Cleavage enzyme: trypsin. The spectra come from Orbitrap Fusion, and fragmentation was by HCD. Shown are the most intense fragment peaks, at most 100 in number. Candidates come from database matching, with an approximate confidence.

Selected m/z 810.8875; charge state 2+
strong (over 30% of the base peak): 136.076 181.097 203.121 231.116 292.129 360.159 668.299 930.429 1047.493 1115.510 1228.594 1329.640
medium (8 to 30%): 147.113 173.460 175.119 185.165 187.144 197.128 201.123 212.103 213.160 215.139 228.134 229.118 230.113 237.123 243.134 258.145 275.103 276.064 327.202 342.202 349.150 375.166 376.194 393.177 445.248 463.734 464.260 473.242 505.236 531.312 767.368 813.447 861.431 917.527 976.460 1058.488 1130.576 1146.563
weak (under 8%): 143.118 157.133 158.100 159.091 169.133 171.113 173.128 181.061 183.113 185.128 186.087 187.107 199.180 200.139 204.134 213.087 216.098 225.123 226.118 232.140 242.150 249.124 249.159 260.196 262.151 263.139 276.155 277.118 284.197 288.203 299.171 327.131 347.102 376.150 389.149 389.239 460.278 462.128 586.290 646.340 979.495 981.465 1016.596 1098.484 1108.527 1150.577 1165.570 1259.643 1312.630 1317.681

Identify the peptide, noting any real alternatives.
YQTLGQYVYENSR (99%)

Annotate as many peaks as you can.
136.076 imm Y; 143.118 internal LG-CO; 171.113 internal LG; 175.119 y1; 186.087 internal GQ; 187.144 internal TL-CO; 197.128 internal TL-H2O; 212.103 internal QT-H2O; 215.139 internal TL; 230.113 internal QT; 262.151 y2; 263.139 internal YV; 275.103 b2-NH3; 292.129 b2; 299.171 internal LGQ; 349.150 internal GQY; 375.166 b3-H2O; 376.150 b3-NH3; 376.194 y3; 393.177 b3; 505.236 y4; 668.299 y5; 767.368 y6; 930.429 y7; 1058.488 y8; 1098.484 y9-NH3; 1115.510 y9; 1228.594 y10; 1329.640 y11

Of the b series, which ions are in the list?
b2 and b3.

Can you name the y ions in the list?
y1, y2, y3, y4, y5, y6, y7, y8, y9, y10 and y11.

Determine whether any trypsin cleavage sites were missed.
No, none.